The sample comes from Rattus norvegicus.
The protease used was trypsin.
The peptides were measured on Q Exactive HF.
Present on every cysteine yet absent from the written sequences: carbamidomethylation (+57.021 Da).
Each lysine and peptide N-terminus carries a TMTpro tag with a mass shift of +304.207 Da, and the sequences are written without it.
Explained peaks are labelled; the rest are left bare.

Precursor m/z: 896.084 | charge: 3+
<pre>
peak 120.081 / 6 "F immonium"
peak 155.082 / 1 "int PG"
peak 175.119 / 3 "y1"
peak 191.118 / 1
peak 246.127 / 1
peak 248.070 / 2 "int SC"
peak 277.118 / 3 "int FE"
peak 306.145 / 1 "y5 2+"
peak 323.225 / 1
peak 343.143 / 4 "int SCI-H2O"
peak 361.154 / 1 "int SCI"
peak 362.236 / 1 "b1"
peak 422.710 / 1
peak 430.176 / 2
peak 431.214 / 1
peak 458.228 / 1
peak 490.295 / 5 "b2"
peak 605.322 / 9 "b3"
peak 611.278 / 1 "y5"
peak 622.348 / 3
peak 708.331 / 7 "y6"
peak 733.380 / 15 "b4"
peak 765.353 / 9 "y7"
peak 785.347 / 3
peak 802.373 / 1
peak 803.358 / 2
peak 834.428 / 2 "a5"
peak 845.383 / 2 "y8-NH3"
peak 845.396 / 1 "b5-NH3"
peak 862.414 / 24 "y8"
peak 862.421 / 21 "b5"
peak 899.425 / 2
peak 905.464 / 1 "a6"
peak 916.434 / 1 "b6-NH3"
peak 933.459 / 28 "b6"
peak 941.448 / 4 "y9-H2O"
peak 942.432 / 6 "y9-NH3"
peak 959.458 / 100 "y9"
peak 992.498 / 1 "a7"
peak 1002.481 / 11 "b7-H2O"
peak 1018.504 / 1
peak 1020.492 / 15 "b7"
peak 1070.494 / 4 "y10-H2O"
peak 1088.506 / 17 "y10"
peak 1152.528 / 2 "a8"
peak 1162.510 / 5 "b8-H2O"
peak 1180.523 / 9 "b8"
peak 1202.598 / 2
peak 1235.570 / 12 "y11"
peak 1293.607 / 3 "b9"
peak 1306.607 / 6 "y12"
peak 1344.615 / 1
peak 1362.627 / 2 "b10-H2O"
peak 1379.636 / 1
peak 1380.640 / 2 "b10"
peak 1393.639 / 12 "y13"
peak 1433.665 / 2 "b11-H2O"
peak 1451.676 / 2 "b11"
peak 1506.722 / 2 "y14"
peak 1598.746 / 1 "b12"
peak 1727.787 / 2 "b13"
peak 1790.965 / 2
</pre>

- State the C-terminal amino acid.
  The residue is arginine (R).

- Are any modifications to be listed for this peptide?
  Nope.

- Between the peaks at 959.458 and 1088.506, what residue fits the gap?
  A difference of 129.048 is observed; it matches glutamate (E), residue mass 129.043.

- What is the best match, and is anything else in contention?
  {"GQDQEASCISAFEPPGPGSYER": "very high, 99%"}

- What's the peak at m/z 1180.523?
  For m/z 1180.523, the assignment is b8: the first 8 residues (GQDQEASC), charge 1+.